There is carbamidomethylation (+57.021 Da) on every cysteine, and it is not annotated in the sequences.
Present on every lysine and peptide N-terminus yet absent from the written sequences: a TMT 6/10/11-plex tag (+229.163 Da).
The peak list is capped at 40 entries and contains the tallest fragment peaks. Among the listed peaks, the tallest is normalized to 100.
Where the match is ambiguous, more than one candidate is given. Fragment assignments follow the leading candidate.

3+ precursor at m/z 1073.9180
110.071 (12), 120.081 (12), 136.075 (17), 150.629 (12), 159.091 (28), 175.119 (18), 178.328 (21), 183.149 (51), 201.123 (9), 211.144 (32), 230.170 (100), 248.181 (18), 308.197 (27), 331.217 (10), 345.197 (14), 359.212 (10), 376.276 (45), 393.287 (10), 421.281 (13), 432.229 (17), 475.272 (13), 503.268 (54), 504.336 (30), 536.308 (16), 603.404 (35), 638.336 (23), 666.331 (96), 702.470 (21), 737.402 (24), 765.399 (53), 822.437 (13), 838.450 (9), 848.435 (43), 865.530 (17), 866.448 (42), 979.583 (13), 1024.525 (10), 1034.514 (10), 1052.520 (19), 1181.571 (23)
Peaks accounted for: 136.08 [imm(Y)] | 159.09 [imm(W)] | 183.15 [int(PI-CO)] | 201.12 [int(VT)] | 211.14 [int(PI)] | 230.17 [intact tag] | 308.20 [int(PPI)] | 345.20 [b1] | 376.28 [y1] | 421.28 [int(PPII)] | 432.23 [b2] | 475.27 [a3] | 503.27 [b3] | 504.34 [y2] | 536.31 [int(PPIID)] | 603.40 [y3] | 638.34 [a4] | 666.33 [b4] | 702.47 [y4] | 737.40 [a5] | 765.40 [b5] | 838.45 [a6] | 848.44 [b6-H2O] | 865.53 [y5] | 866.45 [b6] | 979.58 [y6] | 1024.53 [a7] | 1034.51 [b7-H2O] | 1052.52 [b7] | 1181.57 [b8]
Sequences that fit:
1. DSAYVTWEPPIIDGGSPIINYVVQK (high, 99%)
Elemental formula: C144[13C]8H233N31[15N]2O43 | Monoisotopic mass: 3218.7269 Da | Matched intensity: 87% | Bonds covered: 14 of 24 | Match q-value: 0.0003 | From protein: Titin (TTN, Q8WZ42) | Protein positions: 20728-20752 | Neutral mass: 3218.732 Da | Order not shown by the fragments: P9-I19

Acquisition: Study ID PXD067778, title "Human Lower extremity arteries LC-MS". Material from Homo sapiens was analysed. Proteins were digested with trypsin. Setup: TripleTOF 5600, HCD.